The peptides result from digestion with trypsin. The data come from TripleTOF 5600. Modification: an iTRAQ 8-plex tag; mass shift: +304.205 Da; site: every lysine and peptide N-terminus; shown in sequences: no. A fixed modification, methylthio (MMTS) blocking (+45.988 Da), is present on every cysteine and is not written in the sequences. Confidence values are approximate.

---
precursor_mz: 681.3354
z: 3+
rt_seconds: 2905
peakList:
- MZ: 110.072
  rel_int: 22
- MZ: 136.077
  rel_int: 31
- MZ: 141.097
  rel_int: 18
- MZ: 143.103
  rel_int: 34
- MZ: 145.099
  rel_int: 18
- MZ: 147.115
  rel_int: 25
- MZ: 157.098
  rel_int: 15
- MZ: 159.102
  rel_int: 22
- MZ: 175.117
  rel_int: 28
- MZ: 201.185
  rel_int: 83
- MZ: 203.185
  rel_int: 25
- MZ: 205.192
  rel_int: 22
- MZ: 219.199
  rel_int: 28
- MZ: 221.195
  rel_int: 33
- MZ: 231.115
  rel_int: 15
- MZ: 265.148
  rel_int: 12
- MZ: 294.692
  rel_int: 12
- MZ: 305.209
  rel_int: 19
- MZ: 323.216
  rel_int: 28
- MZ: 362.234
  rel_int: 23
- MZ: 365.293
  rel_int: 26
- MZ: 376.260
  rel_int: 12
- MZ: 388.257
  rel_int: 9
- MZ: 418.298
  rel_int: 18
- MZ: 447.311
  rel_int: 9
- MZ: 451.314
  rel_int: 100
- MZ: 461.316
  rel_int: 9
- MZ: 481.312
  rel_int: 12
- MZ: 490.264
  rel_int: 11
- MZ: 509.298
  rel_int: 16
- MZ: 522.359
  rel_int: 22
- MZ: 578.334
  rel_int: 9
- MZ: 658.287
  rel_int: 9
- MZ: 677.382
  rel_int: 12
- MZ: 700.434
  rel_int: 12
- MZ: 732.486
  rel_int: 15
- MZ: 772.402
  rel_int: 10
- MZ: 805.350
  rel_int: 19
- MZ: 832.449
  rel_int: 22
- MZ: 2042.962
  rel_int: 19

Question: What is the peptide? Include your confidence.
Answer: GFCFLEYEDHK - 0.99

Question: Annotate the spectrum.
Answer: {"451.314": "y1 +K", "294.692": "y2^2 +H", "832.449": "y4 +ED", "362.234": "b1 +G", "509.298": "b2 +F", "658.287": "b3 +C", "481.312": "a2", "110.072": "immonium H", "136.077": "immonium Y", "305.209": "intact tag"}

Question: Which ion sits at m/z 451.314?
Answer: Ion: y1. m/z: 451.314. Corresponds to the last residue (K), charge 1+.